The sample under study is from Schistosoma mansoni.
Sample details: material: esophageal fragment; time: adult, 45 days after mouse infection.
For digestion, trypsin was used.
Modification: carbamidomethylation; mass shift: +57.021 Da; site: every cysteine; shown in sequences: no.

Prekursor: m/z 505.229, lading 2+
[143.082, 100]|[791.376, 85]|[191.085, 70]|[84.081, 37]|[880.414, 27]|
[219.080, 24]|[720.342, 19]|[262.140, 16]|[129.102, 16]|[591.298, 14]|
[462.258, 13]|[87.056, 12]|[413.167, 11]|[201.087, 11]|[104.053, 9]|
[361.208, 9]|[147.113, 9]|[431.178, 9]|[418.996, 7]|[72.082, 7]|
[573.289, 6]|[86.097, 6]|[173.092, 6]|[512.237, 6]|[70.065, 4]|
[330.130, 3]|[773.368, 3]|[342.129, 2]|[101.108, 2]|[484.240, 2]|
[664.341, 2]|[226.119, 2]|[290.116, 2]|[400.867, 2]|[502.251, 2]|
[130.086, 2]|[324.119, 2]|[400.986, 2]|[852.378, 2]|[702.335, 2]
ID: SMAEETVDK [99%]
Monoisotopic mass: 1008.4434 Da
Cleavages seen: 7 of 8
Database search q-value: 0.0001
Precursor neutral mass: 1008.443 Da
Order not shown by the fragments: S1-M2
Labelled peaks:
y7	791.38
a2	191.09
imm. K-NH3	84.08
b2	219.08
y6	720.34
y2	262.14
y1-H2O	129.10
y5	591.30
y4	462.26
internal AE	201.09
imm. M	104.05
y3	361.21
y1	147.11
internal AEET	431.18
imm. V	72.08
y5-H2O	573.29
internal AE-CO	173.09
internal AEE	330.13
y7-H2O	773.37
imm. K	101.11
b3	290.12
y1-NH3	130.09
y6-H2O	702.34